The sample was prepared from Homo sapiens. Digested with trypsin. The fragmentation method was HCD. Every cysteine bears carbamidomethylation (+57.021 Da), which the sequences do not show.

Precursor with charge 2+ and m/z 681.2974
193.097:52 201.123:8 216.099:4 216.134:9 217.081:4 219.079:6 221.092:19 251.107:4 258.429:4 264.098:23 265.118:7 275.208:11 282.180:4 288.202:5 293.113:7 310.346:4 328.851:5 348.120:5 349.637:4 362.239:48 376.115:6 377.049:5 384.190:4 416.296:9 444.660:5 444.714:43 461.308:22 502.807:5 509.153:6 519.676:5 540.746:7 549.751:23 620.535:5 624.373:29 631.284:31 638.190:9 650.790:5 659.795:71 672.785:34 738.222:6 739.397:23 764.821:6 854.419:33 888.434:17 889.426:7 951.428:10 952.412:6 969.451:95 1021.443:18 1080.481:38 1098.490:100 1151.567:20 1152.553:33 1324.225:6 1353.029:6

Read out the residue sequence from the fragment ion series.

Precursor (2+) at m/z 681.2974: neutral mass 1360.580 Da.

The y ladder begins at 19.018 (water plus a proton) and is read from the C-terminus:
y2 275.208: +256.190 = perhaps K + K
y3 362.239: +87.031 = S
y4 461.308: +99.069 = V
y5 624.373: +163.065 = Y
y6 739.397: +115.024 = D
y7 854.419: +115.022 = D
y8 969.451: +115.032 = D
y9 1098.490: +129.039 = E
Delta (MH+ - last y): 263.10 = a stretch that the mass alone does not identify

b ladder, starting at 1.007 for a proton, read from the N-terminus:
b ion 264.098: +263.091 = a stretch that the mass alone does not identify
b ion 738.222: +474.124 = a stretch that the mass alone does not identify

The steps fix [263.091 Da]EDDDYVS[256.190 Da], where a mass stands for residues that they leave open.

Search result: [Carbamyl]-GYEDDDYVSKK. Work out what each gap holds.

263.091 = [Carbamyl]-GY (calculated 263.091)
256.190 = KK (calculated 256.190)
The whole peptide comes to 1360.578 Da, against 1360.580 measured.

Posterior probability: 0.99
Peak assignments: 275.208 -> y2; 362.239 -> y3; 461.308 -> y4; 624.373 -> y5; 739.397 -> y6; 854.419 -> y7; 969.451 -> y8; 1098.490 -> y9; 549.751 -> y9++; 631.284 -> y10++; 264.098 -> b2; 738.222 -> b6; 1080.481 -> y9-H2O; 540.746 -> y9-H2O++; 672.785 -> prec-NH3++; 216.134 -> int SK; 265.118 -> int YE-CO; 293.113 -> int YE; 509.153 -> int DDDY